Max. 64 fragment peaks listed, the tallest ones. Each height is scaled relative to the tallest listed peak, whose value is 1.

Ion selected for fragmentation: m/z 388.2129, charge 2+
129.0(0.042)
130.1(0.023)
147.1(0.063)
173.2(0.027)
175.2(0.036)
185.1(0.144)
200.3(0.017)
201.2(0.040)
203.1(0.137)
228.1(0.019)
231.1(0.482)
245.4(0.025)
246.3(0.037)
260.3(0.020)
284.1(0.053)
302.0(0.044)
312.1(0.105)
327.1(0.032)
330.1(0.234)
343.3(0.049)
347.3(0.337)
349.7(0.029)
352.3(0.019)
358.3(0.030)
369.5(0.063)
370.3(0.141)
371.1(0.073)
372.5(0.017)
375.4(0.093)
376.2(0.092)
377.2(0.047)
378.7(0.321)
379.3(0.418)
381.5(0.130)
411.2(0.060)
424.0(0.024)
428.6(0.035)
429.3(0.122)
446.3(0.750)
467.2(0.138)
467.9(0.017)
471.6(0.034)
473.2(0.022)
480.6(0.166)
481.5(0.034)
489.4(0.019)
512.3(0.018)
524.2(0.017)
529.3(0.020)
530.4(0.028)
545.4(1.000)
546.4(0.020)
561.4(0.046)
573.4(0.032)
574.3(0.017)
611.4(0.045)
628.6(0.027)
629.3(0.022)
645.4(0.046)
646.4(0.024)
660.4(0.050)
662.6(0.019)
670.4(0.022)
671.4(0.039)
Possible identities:
1. DDVVTVK: 99%
PTMs: none
Chemical formula: C33H58N8O13
Precursor error: -1.4 ppm
Explained intensity: 62%
Backbone bonds with an ion: 6 of 6
From protein: Large ribosomal subunit protein uL6 (rplF, Q8A491)
Position in protein: 21-27
Order not shown by the fragments: none
Fragment matches:
129.0(0.042) (n/a)
130.1(0.023) (n/a)
147.1(0.063) (y(1))
173.2(0.027) (n/a)
175.2(0.036) (n/a)
185.1(0.144) (n/a)
200.3(0.017) (n/a)
201.2(0.040) (n/a)
203.1(0.137) (a(2))
228.1(0.019) (n/a)
231.1(0.482) (b(2))
245.4(0.025) (n/a)
246.3(0.037) (y(2))
260.3(0.020) (n/a)
284.1(0.053) (n/a)
302.0(0.044) (n/a)
312.1(0.105) (b(3)-H2O)
327.1(0.032) (n/a)
330.1(0.234) (b(3))
343.3(0.049) (n/a)
347.3(0.337) (y(3))
349.7(0.029) (n/a)
352.3(0.019) (n/a)
358.3(0.030) (n/a)
369.5(0.063) (n/a)
370.3(0.141) (n/a)
371.1(0.073) (n/a)
372.5(0.017) (n/a)
375.4(0.093) (n/a)
376.2(0.092) (n/a)
377.2(0.047) (n/a)
378.7(0.321) (n/a)
379.3(0.418) (precursor-H2O^2+)
381.5(0.130) (n/a)
411.2(0.060) (b(4)-H2O)
424.0(0.024) (n/a)
428.6(0.035) (n/a)
429.3(0.122) (b(4) or y(4)-NH3)
446.3(0.750) (y(4))
467.2(0.138) (n/a)
467.9(0.017) (n/a)
471.6(0.034) (n/a)
473.2(0.022) (n/a)
480.6(0.166) (n/a)
481.5(0.034) (n/a)
489.4(0.019) (n/a)
512.3(0.018) (n/a)
524.2(0.017) (n/a)
529.3(0.020) (n/a)
530.4(0.028) (b(5))
545.4(1.000) (y(5))
546.4(0.020) (y(5) iso1)
561.4(0.046) (n/a)
573.4(0.032) (n/a)
574.3(0.017) (n/a)
611.4(0.045) (b(6)-H2O)
628.6(0.027) (n/a)
629.3(0.022) (b(6))
645.4(0.046) (n/a)
646.4(0.024) (n/a)
660.4(0.050) (y(6))
662.6(0.019) (n/a)
670.4(0.022) (n/a)
671.4(0.039) (n/a)

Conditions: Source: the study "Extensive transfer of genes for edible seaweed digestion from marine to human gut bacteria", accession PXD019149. Derived from Bacteroides thetaiotaomicron. Experimental condition: strain: 3731. Proteolysis was carried out with trypsin. Note that the data were acquired on LTQ Orbitrap Classic with CID fragmentation. Low-resolution MS/MS; allow 0.5 m/z on fragment masses.